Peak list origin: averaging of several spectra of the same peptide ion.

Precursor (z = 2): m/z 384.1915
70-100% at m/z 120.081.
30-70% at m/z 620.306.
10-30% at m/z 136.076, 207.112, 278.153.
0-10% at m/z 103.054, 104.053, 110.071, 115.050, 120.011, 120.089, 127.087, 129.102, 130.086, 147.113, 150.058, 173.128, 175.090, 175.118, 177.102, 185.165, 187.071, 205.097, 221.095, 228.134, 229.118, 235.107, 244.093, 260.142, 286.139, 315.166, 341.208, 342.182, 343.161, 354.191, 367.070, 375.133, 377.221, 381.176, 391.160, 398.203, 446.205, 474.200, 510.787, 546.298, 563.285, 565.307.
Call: FGGEVMK [99%]
Mods: none; Protein's organism: Escherichia coli
Assignments:
* 104.053 = imm M
* 115.050 = int. GG
* 120.081 = imm F
* 129.102 = y1-H2O
* 130.086 = y1-NH3
* 147.113 = y1
* 177.102 = a2
* 187.071 = int. GE
* 205.097 = b2
* 229.118 = int. EV
* 244.093 = int. GGE
* 260.142 = y2-H2O
* 278.153 = y2
* 286.139 = int. GEV
* 343.161 = int. GGEV
* 377.221 = y3
* 391.160 = b4
* 563.285 = y5
* 620.306 = y6

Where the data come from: This sample is of Escherichia coli origin. Fragmentation was done with HCD.